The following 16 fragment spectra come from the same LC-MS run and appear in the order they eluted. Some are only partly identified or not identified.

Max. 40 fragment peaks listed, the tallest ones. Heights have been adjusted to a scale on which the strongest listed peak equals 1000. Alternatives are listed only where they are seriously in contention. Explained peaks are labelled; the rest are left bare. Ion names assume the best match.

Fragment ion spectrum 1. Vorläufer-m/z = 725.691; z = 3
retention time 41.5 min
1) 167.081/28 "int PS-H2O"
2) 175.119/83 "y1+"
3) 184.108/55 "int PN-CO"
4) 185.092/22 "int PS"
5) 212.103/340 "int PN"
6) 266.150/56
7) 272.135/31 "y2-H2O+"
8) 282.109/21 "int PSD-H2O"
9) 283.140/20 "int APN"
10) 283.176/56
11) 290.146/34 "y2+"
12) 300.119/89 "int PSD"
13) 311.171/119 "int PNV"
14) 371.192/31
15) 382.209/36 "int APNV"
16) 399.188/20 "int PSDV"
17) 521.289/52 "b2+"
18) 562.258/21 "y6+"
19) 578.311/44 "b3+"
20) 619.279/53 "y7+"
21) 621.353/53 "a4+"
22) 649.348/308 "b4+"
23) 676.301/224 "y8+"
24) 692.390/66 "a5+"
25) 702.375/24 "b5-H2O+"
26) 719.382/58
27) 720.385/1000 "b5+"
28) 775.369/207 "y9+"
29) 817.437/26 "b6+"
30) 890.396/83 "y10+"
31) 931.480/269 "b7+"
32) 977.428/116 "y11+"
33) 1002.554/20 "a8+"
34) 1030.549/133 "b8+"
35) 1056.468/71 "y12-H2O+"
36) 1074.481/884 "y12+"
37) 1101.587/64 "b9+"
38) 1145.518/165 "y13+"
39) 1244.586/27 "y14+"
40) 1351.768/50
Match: [TMTpro]-TDGAAPNVAPSDVGGGGGTN[Deamidated]R - strong

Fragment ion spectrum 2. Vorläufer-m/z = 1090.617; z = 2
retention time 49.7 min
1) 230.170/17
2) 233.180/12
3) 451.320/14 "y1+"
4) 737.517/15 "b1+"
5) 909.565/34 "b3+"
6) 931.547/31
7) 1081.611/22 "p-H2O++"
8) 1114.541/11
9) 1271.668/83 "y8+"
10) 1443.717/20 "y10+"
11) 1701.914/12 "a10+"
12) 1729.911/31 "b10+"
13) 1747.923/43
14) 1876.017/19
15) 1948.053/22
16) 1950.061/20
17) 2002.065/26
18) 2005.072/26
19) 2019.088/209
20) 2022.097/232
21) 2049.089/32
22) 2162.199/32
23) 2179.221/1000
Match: [TMTpro]-K[TMTpro]GDLQWNAGEK[TMTpro] plus a sodium ion in place of a proton (+21.982 Da), site not determined - weak

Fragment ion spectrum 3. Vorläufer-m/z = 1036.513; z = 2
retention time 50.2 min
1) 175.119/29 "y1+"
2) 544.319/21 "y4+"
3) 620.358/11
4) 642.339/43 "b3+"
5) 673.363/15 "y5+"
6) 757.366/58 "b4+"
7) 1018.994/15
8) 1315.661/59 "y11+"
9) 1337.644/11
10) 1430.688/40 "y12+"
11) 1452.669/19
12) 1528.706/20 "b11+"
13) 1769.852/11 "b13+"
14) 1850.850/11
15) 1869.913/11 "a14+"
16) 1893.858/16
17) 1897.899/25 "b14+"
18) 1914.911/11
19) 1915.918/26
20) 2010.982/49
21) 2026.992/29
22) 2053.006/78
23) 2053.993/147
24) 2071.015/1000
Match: [TMTpro]-LSDDNTIGQEEIQQR, carrying a sodium ion in place of a proton (+21.982 Da) at an undetermined site - weak

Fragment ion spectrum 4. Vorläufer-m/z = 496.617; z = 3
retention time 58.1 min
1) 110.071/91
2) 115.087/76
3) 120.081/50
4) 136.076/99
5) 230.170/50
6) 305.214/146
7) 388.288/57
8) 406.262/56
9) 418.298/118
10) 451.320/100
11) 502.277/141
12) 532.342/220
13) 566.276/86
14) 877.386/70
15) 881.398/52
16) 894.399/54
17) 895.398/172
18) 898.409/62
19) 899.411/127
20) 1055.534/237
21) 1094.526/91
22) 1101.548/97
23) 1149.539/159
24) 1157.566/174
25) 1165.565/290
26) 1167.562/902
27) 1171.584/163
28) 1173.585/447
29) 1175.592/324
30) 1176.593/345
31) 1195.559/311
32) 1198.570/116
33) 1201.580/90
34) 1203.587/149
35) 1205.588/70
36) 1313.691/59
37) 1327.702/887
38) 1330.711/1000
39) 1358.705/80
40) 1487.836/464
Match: unidentified

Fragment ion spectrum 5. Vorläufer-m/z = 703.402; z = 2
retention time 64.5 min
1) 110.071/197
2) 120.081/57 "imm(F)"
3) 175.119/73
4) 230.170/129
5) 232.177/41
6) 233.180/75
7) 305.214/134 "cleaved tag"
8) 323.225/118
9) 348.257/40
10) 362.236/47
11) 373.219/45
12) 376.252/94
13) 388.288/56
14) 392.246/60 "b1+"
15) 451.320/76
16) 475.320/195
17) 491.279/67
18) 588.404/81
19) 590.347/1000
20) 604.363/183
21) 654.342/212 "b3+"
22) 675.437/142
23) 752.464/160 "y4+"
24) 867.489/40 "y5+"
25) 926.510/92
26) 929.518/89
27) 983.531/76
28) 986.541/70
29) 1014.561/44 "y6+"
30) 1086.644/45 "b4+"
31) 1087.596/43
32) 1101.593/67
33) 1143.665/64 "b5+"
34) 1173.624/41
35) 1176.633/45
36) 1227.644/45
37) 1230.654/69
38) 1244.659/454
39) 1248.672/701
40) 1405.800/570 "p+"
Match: [TMTpro]-SFDK[TMTpro]GPF - moderate

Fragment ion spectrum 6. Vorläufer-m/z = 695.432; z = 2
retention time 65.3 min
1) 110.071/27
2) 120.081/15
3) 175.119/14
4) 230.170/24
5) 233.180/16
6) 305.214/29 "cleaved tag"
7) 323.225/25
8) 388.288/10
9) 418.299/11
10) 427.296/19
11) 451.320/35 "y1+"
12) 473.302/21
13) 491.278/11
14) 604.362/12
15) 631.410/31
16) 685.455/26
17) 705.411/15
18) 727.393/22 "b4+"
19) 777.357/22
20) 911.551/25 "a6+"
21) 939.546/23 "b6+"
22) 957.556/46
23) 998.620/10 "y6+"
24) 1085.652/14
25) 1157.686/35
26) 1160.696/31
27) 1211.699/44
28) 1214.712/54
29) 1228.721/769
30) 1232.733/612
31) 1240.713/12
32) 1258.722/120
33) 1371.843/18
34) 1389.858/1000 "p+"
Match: [TMTpro]-SLAEIVK[TMTpro] and a sodium ion in place of a proton (+21.982 Da), position not fixed by the fragments - very weak; [TMTpro]-EGLIRSRVR - very weak; [TMTpro]-SLYLSAK[TMTpro] - very weak

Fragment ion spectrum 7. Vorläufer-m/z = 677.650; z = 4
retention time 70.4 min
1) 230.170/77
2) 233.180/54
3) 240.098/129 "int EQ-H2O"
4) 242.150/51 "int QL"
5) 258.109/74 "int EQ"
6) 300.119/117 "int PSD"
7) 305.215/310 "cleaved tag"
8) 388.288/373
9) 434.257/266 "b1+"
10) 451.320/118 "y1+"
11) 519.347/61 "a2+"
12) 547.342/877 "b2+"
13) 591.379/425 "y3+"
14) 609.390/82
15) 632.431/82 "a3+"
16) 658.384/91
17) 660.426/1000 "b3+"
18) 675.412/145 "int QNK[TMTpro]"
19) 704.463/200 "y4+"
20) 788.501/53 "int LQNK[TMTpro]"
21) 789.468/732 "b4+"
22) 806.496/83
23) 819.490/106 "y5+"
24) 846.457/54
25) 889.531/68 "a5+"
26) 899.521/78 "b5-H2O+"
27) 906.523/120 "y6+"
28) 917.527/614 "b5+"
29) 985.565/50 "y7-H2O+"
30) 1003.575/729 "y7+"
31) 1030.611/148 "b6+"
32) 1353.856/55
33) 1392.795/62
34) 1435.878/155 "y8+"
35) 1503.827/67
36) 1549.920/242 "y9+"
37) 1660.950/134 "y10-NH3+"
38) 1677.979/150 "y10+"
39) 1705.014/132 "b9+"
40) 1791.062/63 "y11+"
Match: [TMTpro]-ELIEQLQNK[TMTpro]PSDLGT[Dehydrated]K[TMTpro] - strong

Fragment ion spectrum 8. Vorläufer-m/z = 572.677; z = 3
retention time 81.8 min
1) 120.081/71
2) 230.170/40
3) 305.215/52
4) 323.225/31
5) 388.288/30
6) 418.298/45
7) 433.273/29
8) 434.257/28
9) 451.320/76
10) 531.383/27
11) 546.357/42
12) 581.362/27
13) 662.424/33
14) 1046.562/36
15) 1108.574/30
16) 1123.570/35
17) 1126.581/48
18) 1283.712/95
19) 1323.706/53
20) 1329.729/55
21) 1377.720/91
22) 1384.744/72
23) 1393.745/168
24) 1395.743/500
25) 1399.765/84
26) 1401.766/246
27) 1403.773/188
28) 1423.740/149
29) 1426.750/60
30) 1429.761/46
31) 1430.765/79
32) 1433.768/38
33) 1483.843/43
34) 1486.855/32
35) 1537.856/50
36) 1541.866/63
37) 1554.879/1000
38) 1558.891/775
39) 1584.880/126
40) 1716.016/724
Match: none found

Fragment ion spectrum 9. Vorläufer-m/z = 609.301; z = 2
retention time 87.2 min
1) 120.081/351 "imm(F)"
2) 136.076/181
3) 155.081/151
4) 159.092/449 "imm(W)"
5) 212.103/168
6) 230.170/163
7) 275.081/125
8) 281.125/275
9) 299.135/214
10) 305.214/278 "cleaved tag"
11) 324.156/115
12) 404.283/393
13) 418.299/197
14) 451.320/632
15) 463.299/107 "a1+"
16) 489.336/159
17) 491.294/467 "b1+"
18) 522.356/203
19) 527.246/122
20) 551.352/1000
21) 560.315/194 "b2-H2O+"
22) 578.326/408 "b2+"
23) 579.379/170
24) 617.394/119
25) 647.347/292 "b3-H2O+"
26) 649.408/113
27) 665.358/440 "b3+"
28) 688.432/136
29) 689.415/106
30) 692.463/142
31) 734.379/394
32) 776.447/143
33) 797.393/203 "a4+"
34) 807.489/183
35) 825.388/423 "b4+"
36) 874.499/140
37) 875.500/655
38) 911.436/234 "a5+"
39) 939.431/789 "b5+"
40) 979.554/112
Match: [TMTpro]-WSSC[Carbamidomethyl]NIF - strong

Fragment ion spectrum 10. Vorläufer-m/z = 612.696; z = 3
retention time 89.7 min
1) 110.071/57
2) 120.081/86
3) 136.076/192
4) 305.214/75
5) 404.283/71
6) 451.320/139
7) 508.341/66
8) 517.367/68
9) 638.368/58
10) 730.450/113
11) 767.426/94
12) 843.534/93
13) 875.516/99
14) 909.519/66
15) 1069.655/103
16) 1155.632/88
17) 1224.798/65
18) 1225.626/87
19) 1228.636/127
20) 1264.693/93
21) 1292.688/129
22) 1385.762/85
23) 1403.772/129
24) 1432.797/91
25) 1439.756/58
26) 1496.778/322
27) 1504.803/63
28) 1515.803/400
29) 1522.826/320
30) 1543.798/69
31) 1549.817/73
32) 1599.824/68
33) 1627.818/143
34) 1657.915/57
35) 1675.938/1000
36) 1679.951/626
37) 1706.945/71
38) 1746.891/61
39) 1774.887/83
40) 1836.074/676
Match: not identified

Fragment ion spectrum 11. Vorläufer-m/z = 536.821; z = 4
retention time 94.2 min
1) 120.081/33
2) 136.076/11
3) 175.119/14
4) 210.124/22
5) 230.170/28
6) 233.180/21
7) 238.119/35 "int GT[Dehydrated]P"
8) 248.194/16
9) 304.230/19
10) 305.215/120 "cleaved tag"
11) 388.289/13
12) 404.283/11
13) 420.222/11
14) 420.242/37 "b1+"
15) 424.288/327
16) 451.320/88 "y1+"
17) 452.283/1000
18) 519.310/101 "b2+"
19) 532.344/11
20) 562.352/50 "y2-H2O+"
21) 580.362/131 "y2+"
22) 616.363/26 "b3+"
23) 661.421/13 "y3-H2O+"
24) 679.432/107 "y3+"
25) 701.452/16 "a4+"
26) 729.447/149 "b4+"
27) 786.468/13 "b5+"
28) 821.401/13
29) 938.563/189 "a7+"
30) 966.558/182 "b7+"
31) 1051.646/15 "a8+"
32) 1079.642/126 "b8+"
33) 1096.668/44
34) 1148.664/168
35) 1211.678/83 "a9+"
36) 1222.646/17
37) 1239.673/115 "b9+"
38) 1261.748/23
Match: [TMTpro]-DVPLGT[Dehydrated]PLC[Carbamidomethyl]IIVEK[TMTpro] - strong

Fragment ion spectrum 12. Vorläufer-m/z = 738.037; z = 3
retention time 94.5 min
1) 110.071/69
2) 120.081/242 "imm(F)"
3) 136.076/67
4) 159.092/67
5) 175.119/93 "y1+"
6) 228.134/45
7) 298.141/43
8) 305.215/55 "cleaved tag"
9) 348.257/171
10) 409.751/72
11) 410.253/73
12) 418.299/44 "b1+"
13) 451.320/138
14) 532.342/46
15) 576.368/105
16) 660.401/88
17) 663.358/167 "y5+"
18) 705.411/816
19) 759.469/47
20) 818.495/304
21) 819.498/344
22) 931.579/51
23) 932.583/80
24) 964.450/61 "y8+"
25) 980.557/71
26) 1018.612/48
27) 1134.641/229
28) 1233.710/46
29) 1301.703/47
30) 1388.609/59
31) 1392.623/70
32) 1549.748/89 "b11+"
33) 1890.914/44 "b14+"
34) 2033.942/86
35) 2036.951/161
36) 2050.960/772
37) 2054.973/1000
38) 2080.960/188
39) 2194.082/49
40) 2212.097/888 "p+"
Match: [TMTpro]-IINAFFSEGEDQVNFR and a sodium ion in place of a proton (+21.982 Da), position not fixed by the fragments - weak

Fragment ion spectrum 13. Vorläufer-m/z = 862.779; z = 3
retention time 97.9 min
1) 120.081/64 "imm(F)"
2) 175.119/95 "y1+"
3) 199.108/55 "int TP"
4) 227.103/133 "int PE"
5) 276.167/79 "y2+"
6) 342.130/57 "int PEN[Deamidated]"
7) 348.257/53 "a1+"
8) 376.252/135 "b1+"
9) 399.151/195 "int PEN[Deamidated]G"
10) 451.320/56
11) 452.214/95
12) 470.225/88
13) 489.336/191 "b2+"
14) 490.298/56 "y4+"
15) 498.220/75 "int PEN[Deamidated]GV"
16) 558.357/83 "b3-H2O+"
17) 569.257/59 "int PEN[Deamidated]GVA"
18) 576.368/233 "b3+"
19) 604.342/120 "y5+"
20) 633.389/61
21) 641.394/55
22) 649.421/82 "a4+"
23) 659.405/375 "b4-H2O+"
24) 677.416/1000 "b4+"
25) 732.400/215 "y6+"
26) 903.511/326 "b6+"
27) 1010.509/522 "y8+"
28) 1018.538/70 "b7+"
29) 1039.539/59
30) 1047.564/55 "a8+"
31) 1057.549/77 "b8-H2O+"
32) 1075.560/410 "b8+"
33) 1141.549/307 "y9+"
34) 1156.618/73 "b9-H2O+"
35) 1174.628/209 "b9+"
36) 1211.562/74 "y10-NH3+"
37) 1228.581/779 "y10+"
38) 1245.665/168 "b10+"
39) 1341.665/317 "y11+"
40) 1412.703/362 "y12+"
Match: [TMTpro]-ALSTPEN[Deamidated]GVALSMFMQNTLTR - very strong

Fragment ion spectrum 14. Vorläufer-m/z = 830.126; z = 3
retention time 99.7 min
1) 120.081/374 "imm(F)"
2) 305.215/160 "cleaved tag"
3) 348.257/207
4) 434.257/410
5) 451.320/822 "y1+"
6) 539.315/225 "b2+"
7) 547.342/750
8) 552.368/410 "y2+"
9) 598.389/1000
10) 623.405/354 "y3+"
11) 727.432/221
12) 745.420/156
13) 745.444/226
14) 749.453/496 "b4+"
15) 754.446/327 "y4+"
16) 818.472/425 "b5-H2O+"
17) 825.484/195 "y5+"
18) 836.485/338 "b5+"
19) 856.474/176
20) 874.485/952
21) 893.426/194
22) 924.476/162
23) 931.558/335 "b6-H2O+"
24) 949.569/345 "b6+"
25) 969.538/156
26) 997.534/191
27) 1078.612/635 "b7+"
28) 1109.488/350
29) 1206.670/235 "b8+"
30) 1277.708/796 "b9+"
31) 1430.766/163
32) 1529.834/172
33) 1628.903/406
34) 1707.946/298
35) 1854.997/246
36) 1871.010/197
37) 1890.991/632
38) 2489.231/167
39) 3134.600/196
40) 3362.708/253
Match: [TMTpro]-SFPISLEQAVTDAAMATK[TMTpro] - very strong

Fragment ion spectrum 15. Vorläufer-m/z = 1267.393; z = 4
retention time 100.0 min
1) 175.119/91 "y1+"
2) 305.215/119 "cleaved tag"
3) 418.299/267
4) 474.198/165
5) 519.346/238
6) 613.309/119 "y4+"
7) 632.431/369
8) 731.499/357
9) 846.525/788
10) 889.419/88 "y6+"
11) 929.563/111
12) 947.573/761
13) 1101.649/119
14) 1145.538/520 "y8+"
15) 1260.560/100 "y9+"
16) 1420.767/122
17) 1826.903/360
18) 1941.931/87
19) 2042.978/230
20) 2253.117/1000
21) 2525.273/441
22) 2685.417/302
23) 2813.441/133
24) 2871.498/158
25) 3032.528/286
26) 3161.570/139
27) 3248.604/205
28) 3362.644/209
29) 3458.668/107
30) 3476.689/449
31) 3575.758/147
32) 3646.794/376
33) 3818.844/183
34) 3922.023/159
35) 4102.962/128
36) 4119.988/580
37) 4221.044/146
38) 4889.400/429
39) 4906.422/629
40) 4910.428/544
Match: [TMTpro]-GVRLRLTIVDTPGFGDAVNNTEC[Carbamidomethyl]WRPVAEYIDQQFEQYFR isolated at M+2 - weak

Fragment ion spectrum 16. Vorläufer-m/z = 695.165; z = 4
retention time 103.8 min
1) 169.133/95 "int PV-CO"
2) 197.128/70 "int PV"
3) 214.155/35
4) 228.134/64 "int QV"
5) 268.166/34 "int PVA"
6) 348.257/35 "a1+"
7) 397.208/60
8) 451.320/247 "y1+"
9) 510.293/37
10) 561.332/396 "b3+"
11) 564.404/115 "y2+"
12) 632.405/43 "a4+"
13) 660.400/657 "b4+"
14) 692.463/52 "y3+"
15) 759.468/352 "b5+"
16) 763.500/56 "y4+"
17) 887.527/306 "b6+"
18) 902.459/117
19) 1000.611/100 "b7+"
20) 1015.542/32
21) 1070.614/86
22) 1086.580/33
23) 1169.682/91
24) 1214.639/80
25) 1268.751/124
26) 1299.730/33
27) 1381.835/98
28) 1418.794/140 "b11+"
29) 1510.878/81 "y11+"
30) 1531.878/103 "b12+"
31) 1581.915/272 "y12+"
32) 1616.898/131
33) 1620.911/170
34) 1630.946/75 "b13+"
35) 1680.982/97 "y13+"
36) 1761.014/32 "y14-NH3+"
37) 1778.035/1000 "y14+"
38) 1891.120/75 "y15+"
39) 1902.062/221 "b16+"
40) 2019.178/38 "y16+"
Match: [TMTpro]-AGQVVQIPVAEIVVGDIAQIK[TMTpro], carrying a sodium ion in place of a proton (+21.982 Da) at an undetermined site - strong

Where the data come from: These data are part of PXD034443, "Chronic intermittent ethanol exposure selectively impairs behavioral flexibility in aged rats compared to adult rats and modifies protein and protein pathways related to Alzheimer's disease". Source species: Rattus norvegicus. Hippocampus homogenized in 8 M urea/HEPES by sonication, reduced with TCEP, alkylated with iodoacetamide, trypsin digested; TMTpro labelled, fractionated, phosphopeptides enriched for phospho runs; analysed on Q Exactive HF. Sample details: material: hippocampus; time: aged (70 weeks old at start); tmt mix: ethanol gavage and water gavage rats; fraction: 9. Digestion enzyme: trypsin. Spectra from Q Exactive HF.